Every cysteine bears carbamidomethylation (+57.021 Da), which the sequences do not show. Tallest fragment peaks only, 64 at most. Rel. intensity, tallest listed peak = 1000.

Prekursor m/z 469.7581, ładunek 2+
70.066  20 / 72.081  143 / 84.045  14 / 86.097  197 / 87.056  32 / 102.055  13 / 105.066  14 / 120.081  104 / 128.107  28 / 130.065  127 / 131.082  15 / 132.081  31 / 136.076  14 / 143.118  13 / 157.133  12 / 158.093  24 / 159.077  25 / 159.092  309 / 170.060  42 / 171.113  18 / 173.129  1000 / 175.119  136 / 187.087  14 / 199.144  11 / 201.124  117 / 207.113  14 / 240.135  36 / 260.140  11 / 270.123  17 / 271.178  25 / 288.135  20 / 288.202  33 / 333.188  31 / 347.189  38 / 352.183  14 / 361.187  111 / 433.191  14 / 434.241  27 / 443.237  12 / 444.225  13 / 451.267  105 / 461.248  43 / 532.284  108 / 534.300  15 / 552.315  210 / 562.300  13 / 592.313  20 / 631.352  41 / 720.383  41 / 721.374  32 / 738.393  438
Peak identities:
175.119 y1 +R
288.202 y2 +L
451.267 y3 +Y
552.315 y4 +T
738.393 y5 +W
201.124 b2 +SI
158.093 y1-NH3
271.178 y2-NH3
434.241 y3-NH3
534.300 y4-H2O
720.383 y5-H2O
721.374 y5-NH3
361.187 y5-NH3++
173.129 a2
461.248 precursor-NH3++
260.140 int. WT-CO
270.123 int. WT-H2O
288.135 int. WT
86.097 imm. L/I
136.076 imm. Y
159.092 imm. W
Possible identities:
  SIWTYLR, probability 0.99
Modifications: none
Chemical formula: C45H67N11O11
Monoisotopic mass: 937.5022 Da
Error: -0.5 ppm
Share of listed intensity explained: 74%
Bond coverage: 5 of 6
Protein match: Hydrolase (FRAAL3408, Q0RKA6)
Precursor neutral mass: 937.502 Da

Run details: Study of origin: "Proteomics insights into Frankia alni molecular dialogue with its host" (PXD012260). Source organism: Frankia alni ACN14a. Protease for the digest: trypsin. The mass spectrometer was Q Exactive.